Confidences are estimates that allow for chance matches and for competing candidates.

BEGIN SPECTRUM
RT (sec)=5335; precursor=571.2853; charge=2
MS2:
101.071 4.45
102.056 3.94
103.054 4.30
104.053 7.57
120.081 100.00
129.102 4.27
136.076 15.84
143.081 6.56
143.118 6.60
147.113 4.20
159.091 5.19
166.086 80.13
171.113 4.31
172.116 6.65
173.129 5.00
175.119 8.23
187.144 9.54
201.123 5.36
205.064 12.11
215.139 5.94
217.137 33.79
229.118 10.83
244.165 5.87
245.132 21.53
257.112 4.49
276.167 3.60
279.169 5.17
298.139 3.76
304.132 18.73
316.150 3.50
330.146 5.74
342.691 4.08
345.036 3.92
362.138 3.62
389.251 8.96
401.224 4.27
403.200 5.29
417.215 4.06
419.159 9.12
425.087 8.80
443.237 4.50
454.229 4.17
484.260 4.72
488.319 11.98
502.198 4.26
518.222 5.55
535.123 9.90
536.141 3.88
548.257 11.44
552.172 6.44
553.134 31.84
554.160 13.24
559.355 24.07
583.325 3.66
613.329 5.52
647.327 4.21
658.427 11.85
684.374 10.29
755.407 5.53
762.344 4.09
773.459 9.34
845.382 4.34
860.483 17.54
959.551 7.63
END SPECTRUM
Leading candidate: MLVGM[+15.9949]VDTIF - 98%
Mods: oxidation on M5; Molecular formula: C51H84N10O15S2; Calculated monoisotopic mass: 1140.5559 Da; Error: +0.1 ppm; Intensity explained: 52%; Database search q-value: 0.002; From protein: rRNA 2'-O-methyltransferase fibrillarin (Fib, Q9W1V3); Position in protein: 250-259; Organism: Drosophila melanogaster; Precursor neutral mass: 1140.556 Da; Termini: one end was not made by the enzyme; Order not fixed by the main ion series: M1-L2, V3-G4
Peaks accounted for: 104.053 is imm(M), 120.081 is imm(F), 166.086 is y1, 187.144 is internal TI-CO, 205.064 is internal GM[+15.9949], 215.139 is internal TI, 217.137 is a2, 245.132 is b2, 279.169 is y2, 298.139 is internal VDT-H2O, 304.132 is internal VGM[+15.9949], 316.150 is internal VDT, 362.138 is internal M[+15.9949]VD, 401.224 is b4, 403.200 is internal VGM[+15.9949]V, 417.215 is internal LVGM[+15.9949], 419.159 is internal GM[+15.9949]VD, 484.260 is b5-CH4SO, 548.257 is b5, 583.325 is b6-CH4SO, 647.327 is b6, 762.344 is b7, 845.382 is b8-H2O

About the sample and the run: Sampled organism(s): Drosophila melanogaster. Peptides were generated by digestion with trypsin. The mass spectrometer used was Q Exactive, with HCD as the fragmentation method.